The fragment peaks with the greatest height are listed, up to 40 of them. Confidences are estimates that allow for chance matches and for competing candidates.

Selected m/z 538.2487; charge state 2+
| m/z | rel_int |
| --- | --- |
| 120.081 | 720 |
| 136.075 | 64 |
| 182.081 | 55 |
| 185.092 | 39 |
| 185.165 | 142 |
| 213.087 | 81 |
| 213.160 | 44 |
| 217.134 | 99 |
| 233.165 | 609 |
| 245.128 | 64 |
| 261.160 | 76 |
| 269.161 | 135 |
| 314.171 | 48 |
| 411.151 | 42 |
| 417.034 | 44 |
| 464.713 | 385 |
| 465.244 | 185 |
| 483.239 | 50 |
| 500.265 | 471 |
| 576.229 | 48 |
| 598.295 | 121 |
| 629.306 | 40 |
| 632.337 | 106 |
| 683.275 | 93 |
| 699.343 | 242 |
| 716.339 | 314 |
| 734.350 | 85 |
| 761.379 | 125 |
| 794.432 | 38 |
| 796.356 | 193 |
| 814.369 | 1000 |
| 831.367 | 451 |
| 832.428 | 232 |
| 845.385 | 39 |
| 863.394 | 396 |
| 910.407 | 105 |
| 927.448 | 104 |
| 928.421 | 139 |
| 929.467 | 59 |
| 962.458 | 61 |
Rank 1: FPDSEPPRM
Confidence in the match: high, 99%
Modified residues: none
Intensity explained: 39%
Bonds covered: 5 of 8
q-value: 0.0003
Source protein: Breakpoint cluster region protein (BCR, P11274)
Location: 15-23
Species: Homo sapiens
Neutral mass: 1074.483 Da
Order taken from the database: P6-M9
Identified fragments: 500.265 y4, 629.306 y5, 716.339 y6, 831.367 y7, 928.421 y8, 464.713 y8++, 245.128 b2, 576.229 b5, 483.239 y4-NH3, 910.407 y8-H2O, 217.134 a2, 120.081 imm(F)
Another precursor seems to contribute: FLDTSNQHL (2+, m/z 537.76): 261.160 b2, 269.161 y2, 598.295 y5, 699.343 y6, 814.369 y7, 927.448 y8

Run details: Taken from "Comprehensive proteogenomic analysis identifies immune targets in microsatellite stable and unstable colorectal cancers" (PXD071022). Sample origin: Homo sapiens. Sample details: material: primary tumor tissue (rectum); clinical group: rectum adenocarcinoma; extract: HLA class I peptides (W6/32 immunoprecipitation). Keep in mind that nobody digested this sample with a protease before measuring it. The mass spectrometer used for acquisition was Orbitrap Ascend.